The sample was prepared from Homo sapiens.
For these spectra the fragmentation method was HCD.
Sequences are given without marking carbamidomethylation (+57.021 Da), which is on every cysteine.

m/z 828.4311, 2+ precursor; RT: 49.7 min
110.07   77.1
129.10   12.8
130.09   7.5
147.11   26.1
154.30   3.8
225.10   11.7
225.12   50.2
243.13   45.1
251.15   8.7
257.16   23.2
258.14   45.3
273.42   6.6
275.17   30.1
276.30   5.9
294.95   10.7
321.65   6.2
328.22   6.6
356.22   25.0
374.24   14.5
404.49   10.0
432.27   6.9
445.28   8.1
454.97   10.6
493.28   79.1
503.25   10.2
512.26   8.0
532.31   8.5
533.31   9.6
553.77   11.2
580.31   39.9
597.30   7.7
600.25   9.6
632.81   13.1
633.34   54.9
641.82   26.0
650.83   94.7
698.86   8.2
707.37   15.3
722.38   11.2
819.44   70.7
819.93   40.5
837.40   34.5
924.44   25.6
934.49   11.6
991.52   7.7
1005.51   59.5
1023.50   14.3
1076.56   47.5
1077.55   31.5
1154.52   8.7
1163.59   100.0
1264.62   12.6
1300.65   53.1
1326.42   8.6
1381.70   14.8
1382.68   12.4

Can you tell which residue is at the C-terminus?
Lysine, i.e. K.

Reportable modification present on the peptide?
Yes, as follows: acetylation on the N-terminus.

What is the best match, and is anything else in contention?
#1 (ac)-SILHSAADSVTSAVQK 0.99

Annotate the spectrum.
1163.59 [y12+]; 650.83 [y13++]; 493.28 [b4+]; 110.07 [Imm-H]; 819.44 [parent-H2O++]; 1005.51 [y10+]; 633.34 [b6-H2O+]; 1300.65 [y13+]; 225.12 [b2-H2O+]; 1076.56 [y11+]; 258.14 [y2-NH3+]; 243.13 [b2+]; 819.93 [parent-NH3++]; 580.31 [b5+]; 837.40 [b8+]; 275.17 [y2+]; 147.11 [y1+]; 641.82 [b13++]; 924.44 [b9+]; 356.22 [b3+]; 257.16 [y2-H2O+]; 707.37 [y14++]; 1381.70 [b14+]; 374.24 [y3+]; 1023.50 [b10+]; 632.81 [b13-H2O++]; 129.10 [y1-H2O+]; 1264.62 [b13-H2O+]; 225.10 [internal HS]; 934.49 [y9+]; 722.38 [b7+]; 553.77 [b11-H2O++]; 503.25 [b10-H2O++]; 251.15 [internal LH]; 532.31 [y5+]; 698.86 [y14-NH3++]; 445.28 [y4+]; 512.26 [b10++]; 597.30 [b12-H2O++]; 130.09 [y1-NH3+]; 328.22 [a3+]

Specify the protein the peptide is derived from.
Syntaxin-binding protein 6 (STXBP6, Q8NFX7), residues 153 to 168.